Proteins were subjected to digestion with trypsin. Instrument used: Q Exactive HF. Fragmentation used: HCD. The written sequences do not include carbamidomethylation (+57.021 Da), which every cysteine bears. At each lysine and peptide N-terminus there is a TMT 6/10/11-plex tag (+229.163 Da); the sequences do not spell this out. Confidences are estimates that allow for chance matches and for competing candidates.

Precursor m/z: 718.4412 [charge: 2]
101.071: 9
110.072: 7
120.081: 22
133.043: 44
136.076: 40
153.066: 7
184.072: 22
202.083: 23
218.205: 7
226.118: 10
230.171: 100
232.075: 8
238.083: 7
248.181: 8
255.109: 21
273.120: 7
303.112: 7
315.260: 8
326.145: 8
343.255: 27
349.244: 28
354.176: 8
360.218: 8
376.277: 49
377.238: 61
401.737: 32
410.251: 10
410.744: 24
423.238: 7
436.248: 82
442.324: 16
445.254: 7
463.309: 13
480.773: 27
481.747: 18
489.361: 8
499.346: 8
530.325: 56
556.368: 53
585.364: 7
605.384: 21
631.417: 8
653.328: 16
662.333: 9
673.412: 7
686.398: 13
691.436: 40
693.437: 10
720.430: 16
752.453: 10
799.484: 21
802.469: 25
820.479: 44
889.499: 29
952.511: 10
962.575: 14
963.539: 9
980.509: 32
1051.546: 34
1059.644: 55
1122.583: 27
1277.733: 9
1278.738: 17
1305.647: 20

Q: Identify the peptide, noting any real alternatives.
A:
* FPPLFTQK 0.99

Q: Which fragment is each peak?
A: 101.071 [imm Q], 120.081 [imm F], 230.171 [cleaved tag], 349.244 [a1], 376.277 [y1], 377.238 [b1], 530.325 [y7^2], 605.384 [y3], 752.453 [y4], 1059.644 [y7]

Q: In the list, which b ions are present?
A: b1.

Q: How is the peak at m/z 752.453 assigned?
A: The ion y4 gives the peak at m/z 752.453; it corresponds to the last 4 residues (FTQK), charge 1+.

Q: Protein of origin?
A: Eukaryotic translation initiation factor 2-alpha kinase 3 (Eif2ak3, Q9Z1Z1), residues 1031 to 1038.